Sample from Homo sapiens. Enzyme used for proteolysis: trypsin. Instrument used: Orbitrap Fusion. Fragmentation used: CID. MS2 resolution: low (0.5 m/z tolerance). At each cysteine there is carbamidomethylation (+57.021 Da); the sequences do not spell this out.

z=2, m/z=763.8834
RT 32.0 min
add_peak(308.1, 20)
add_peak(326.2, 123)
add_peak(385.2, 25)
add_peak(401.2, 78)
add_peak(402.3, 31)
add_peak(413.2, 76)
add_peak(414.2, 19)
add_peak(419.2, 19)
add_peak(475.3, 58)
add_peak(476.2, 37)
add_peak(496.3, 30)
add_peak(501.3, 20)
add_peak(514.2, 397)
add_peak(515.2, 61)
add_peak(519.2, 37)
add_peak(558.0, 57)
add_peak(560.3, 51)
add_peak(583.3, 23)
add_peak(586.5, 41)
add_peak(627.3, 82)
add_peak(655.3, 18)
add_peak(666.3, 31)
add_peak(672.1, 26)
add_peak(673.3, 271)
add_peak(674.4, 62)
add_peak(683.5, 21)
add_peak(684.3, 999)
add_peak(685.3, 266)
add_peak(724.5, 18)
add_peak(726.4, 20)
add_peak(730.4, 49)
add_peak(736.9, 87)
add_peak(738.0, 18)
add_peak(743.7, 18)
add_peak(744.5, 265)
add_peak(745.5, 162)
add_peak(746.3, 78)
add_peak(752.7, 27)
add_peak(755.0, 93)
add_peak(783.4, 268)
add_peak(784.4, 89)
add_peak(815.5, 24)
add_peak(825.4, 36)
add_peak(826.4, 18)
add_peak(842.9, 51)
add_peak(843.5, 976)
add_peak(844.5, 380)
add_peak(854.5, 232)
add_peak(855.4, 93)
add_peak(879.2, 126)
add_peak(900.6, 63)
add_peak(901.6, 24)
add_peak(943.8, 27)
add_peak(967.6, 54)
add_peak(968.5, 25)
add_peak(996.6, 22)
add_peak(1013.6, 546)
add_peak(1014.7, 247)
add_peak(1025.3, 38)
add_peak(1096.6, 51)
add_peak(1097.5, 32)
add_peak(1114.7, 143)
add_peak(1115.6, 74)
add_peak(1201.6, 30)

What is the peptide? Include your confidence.
LGIM(ox)ELAVGLTSCF
Probability correct: 99%

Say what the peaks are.
308.1 y2-H2O | 326.2 y2 | 514.2 y4 | 515.2 y4 isotope | 560.3 b5 | 627.3 y5 | 666.3 y6-H2O | 673.3 b6 | 674.4 b6 isotope | 684.3 y6 | 685.3 y6 isotope | 726.4 b7-H2O | 744.5 b7 | 745.5 b7 isotope | 755.0 precursor-H2O++ | 783.4 y7 | 784.4 y7 isotope | 815.5 a8 | 825.4 b8-H2O | 843.5 b8 | 844.5 b8 isotope | 854.5 y8 | 855.4 y8 isotope | 900.6 b9 | 901.6 b9 isotope | 967.6 y9 | 968.5 y9 isotope | 1013.6 b10 | 1014.7 b10 isotope | 1114.7 b11 | 1115.6 b11 isotope | 1201.6 b12

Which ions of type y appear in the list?
y2, y4, y5, y6, y7, y8 and y9.